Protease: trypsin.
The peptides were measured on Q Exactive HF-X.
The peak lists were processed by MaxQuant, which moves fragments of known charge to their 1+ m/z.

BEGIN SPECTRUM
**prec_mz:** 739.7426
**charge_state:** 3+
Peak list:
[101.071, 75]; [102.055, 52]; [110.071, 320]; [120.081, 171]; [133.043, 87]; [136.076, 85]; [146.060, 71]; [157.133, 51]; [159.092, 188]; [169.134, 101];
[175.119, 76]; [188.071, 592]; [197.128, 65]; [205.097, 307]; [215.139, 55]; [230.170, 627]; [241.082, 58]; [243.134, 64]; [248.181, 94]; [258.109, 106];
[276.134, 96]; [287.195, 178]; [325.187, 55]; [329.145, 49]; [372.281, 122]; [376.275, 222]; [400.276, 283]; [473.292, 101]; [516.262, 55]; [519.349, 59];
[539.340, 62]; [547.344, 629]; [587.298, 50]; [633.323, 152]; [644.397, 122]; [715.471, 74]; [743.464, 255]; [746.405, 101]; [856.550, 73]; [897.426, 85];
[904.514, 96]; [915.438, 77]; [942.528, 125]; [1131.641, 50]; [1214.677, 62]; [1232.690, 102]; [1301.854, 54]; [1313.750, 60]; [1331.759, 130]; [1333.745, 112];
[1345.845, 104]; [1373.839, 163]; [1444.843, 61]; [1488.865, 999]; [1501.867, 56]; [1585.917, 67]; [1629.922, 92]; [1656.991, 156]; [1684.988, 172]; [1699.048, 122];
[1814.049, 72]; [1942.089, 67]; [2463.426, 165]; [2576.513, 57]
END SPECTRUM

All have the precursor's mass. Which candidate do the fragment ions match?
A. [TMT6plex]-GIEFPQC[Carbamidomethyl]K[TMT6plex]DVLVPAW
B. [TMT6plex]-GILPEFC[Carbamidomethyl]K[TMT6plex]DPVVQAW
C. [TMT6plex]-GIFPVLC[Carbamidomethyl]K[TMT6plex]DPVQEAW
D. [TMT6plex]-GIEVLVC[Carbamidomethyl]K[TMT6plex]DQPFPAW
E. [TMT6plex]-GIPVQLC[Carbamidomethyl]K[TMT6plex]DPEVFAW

Option C. Matching the b and y ions to the spectrum gives 5 for A, 6 for B, 13 for C, 5 for D and 5 for E.

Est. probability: 99%
Ions assigned:
y(1)	205.097
y(2)	276.134
b(1)	287.195
b(2)	400.276
b(3)	547.344
b(4)	644.397
b(5)	743.464
b(6)	856.550
b(8)	1373.839
b(9)	1488.865
b(10)	1585.917
b(11)	1684.988
b(13)	1942.089
a(2)	372.281
a(3)	519.349
a(5)	715.471
a(8)	1345.845
a(11)	1656.991
int. PV-CO	169.134
int. PV	197.128
int. QE	258.109
int. PVQ	325.187
int. QEA	329.145
int. K[TMT6plex]D	473.292
int. C[Carbamidomethyl]K[TMT6plex]D	633.323
int. LC[Carbamidomethyl]K[TMT6plex]D	746.405
int. PVLC[Carbamidomethyl]K[TMT6plex]D	942.528
immonium Q	101.071
immonium E	102.055
immonium F	120.081
immonium C(cam)	133.043
immonium W	159.092
tag ion	230.170